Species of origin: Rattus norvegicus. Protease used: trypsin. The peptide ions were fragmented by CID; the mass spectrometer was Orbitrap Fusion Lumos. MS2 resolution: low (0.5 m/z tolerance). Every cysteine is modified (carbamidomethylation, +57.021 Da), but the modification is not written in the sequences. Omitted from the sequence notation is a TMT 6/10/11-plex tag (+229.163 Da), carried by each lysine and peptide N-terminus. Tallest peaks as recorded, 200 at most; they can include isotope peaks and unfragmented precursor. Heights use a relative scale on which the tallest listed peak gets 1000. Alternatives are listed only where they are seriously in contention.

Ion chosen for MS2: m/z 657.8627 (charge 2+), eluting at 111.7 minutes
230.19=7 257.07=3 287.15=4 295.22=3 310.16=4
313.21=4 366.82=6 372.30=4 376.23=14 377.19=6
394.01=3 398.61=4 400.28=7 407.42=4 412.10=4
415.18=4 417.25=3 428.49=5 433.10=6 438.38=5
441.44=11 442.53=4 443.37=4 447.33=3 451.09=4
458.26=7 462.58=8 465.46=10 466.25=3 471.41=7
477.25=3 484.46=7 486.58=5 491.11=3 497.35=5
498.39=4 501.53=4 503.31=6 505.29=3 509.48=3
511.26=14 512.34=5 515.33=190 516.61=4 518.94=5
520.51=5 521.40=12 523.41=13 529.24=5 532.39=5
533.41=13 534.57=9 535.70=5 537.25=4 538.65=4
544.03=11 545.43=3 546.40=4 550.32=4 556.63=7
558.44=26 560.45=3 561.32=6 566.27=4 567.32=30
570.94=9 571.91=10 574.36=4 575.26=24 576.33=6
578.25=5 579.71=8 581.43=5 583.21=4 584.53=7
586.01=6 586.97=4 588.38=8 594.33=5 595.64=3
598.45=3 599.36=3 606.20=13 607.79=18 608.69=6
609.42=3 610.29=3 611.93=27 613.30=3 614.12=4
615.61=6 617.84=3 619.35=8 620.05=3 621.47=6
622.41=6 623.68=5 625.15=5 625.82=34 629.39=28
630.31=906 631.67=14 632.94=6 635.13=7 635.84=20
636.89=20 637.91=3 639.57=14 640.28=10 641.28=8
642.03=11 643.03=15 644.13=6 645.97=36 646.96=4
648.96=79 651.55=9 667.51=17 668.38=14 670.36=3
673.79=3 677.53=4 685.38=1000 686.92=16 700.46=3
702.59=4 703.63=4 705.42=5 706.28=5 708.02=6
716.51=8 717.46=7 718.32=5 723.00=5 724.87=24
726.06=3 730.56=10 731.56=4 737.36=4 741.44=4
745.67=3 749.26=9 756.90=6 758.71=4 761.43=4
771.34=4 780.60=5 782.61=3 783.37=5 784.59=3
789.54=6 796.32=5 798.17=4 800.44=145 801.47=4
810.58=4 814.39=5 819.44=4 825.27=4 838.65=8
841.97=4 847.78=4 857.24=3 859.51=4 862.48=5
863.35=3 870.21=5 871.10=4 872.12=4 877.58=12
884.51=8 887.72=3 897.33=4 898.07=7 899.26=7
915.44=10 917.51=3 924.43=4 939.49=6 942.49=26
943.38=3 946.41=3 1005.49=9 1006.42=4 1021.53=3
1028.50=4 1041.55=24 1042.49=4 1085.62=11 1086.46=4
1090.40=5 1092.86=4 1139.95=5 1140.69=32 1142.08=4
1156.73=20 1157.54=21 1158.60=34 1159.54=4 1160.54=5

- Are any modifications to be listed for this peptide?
  No, there is none to report.

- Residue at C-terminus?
  Arginine, written R.

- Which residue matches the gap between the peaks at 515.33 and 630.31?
  The gap is 114.98, which matches aspartate (D), residue mass 115.03.

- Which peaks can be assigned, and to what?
  685.38,y(6)
800.44,y(7) +D
515.33,b(3) +GLD
630.31,b(4) +D
942.49,b(7) +PSQ
1041.55,b(8) +V
1140.69,b(9) +V
648.96,prec-H2O²⁺
801.47,y(7) isotope
943.38,b(7) isotope
1042.49,b(8) isotope

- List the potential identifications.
  GLDDPSQVVR - 99%

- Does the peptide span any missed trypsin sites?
  Missed sites: 0.

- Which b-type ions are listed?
  b3, b4, b7, b8 and b9.

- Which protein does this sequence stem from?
  Importin 4 (Predicted), isoform CRA_b (Ipo4, A6KH24), residues 402 to 411 (shared; other genes: 1).